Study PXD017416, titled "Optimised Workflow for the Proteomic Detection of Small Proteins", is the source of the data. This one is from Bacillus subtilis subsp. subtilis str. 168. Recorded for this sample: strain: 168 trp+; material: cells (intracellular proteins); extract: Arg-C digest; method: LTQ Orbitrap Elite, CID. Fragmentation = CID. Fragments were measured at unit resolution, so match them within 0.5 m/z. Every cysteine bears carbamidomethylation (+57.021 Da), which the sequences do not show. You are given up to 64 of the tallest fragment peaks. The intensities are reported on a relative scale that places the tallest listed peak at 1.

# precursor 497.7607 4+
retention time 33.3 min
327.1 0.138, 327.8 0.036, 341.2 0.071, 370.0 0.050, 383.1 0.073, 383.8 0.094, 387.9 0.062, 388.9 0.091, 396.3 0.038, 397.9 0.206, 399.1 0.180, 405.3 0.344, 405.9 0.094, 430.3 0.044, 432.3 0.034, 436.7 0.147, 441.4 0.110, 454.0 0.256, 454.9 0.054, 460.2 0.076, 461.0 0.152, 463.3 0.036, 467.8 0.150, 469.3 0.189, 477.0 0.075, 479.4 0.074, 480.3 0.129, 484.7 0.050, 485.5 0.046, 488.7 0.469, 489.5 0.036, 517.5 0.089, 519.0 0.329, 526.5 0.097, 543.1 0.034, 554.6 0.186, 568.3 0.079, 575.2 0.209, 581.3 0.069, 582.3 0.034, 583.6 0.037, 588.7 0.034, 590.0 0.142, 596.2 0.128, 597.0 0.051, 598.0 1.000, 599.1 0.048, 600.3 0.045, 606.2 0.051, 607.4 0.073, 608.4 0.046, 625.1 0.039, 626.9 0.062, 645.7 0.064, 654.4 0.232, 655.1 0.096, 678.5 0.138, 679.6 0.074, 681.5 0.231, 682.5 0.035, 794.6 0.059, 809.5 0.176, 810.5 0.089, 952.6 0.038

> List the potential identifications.
1) DSDHIILSAVQPETVAHR, 99%

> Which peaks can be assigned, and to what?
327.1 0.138 ?, 327.8 0.036 ?, 341.2 0.071 ?, 370.0 0.050 ?, 383.1 0.073 y3, 383.8 0.094 ?, 387.9 0.062 ?, 388.9 0.091 ?, 396.3 0.038 ?, 397.9 0.206 b7^2, 399.1 0.180 ?, 405.3 0.344 y7^2, 405.9 0.094 ?, 430.3 0.044 ?, 432.3 0.034 ?, 436.7 0.147 ?, 441.4 0.110 b8^2, 454.0 0.256 ?, 454.9 0.054 ?, 460.2 0.076 ?, 461.0 0.152 ?, 463.3 0.036 ?, 467.8 0.150 b9-H2O^2, 469.3 0.189 y8^2, 477.0 0.075 b9^2, 479.4 0.074 ?, 480.3 0.129 ?, 484.7 0.050 ?, 485.5 0.046 ?, 488.7 0.469 ?, 489.5 0.036 ?, 517.5 0.089 b10-H2O^2, 519.0 0.329 y9^2, 526.5 0.097 b10^2, 543.1 0.034 ?, 554.6 0.186 y10^2, 568.3 0.079 b5, 575.2 0.209 ?, 581.3 0.069 ?, 582.3 0.034 ?, 583.6 0.037 ?, 588.7 0.034 ?, 590.0 0.142 ?, 596.2 0.128 y16^3, 597.0 0.051 ?, 598.0 1.000 y11^2, 599.1 0.048 ?, 600.3 0.045 ?, 606.2 0.051 ?, 607.4 0.073 ?, 608.4 0.046 ?, 625.1 0.039 ?, 626.9 0.062 ?, 645.7 0.064 ?, 654.4 0.232 y12^2, 655.1 0.096 ?, 678.5 0.138 ?, 679.6 0.074 ?, 681.5 0.231 ?, 682.5 0.035 ?, 794.6 0.059 ?, 809.5 0.176 y7, 810.5 0.089 y7 iso1, 952.6 0.038 b9

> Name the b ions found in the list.
b5, b7, b8, b9 and b10.

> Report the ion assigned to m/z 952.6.
Identity of m/z 952.6: b9 - the first 9 residues (DSDHIILSA), charge 1+.

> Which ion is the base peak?
The signal at m/z 598.0 corresponds to y11^2, namely the last 11 residues (SAVQPETVAHR), charge 2+.